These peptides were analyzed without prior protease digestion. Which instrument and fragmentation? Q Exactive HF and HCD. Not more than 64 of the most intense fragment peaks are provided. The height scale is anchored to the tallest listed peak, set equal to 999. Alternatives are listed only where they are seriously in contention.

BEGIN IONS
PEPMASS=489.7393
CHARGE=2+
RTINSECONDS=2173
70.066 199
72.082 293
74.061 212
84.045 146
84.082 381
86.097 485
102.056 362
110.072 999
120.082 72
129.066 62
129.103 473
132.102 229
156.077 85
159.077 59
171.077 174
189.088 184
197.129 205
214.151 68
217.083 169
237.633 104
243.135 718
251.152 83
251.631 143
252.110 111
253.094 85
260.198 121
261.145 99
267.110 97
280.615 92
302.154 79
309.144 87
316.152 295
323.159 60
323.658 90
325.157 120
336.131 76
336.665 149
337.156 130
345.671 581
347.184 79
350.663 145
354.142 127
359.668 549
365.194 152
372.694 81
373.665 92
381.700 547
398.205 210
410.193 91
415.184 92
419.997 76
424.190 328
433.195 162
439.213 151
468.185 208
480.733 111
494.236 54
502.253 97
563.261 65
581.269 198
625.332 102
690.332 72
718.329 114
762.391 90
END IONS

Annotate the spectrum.
132.102 y1, 261.145 y2, 398.205 y3, 625.332 y5, 762.391 y6, 381.700 y6 2+, 439.213 y7 2+, 217.083 b2, 354.142 b3, 468.185 b4, 581.269 b5, 718.329 b6, 359.668 b6 2+, 424.190 b7 2+, 243.135 y2-H2O, 372.694 y6-H2O 2+, 336.131 b3-H2O, 563.261 b5-H2O, 350.663 b6-H2O 2+, 415.184 b7-H2O 2+, 74.061 a1, 189.088 a2, 690.332 a6, 480.733 precursor-H2O 2+, 251.152 int LH, 252.110 int HN, 253.094 int DH, 267.110 int HE, 365.194 int HNL, 494.236 int NLHE, 502.253 int HNLH, 84.045 immonium E-H2O, 86.097 immonium L/I, 102.056 immonium E, 110.072 immonium H

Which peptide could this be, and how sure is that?
TDHNLHEL [0.99]

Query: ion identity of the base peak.
Assignment for m/z 110.072: immonium H, i.e. the immonium ion of histidine.

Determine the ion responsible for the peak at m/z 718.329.
That's b6 at m/z 718.329, in other words the first 6 residues (TDHNLH), charge 1+.